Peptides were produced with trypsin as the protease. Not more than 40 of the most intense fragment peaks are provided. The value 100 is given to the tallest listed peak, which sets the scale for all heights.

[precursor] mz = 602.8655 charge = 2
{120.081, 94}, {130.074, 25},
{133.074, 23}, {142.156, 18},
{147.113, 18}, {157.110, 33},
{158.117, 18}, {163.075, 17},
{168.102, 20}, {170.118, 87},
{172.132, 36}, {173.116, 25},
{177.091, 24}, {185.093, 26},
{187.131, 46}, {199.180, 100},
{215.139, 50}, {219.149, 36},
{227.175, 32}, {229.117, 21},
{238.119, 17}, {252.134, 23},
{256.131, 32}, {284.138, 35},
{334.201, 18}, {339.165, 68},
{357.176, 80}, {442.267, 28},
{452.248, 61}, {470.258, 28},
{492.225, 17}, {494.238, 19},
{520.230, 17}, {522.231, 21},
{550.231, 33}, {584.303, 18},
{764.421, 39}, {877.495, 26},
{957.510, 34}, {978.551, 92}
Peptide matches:
- IITLFDILEK [0.85]
Molecular formula: C58H97N11O16 | Backbone bonds with an ion: 4 of 9 | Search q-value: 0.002 | Precursor neutral mass: 1203.716 Da | Order not shown by the fragments: F5-E9
Interpreted peaks: 147.113 (y1); 764.421 (y6); 877.495 (y7); 978.551 (y8); 227.175 (b2); 199.180 (a2); 120.081 (imm F)